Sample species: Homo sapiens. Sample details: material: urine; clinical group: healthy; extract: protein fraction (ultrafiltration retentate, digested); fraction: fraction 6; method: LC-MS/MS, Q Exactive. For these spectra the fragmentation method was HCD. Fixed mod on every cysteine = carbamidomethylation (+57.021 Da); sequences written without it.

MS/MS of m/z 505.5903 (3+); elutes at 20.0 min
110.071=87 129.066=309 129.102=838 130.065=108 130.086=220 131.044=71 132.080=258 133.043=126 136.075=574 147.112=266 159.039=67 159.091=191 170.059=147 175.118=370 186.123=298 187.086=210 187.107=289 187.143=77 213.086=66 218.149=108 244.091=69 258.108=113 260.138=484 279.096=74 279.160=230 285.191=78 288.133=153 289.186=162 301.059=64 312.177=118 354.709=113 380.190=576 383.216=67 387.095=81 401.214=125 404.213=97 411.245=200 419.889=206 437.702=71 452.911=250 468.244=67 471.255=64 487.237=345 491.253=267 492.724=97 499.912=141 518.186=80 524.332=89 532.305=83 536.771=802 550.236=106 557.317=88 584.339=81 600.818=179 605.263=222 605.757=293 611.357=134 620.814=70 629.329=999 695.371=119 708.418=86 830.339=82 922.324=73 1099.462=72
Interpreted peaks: 131.04 [a1+], 159.04 [b1+], 175.12 [y1+], 258.11 [b2+], 279.16 [y4++], 285.19 [VGK internal], 312.18 [b6-H2O++], 380.19 [y6++], 401.21 [y3+], 419.89 [y11+++], 437.70 [y7++], 452.91 [y12+++], 487.24 [y8++], 499.91 [precursor-NH3+++], 536.77 [y9++], 557.32 [y4+], 600.82 [y10++], 620.81 [y11-NH3++], 629.33 [y11++]
First choice: (+43.01)-DVGKVVDSDRPER (99%)
Elemental formula: C61H103N21O24
Intensity explained: 39%
Bond coverage: 10 of 12
Protein's organism: Homo sapiens
Precursor neutral mass: 1513.749 Da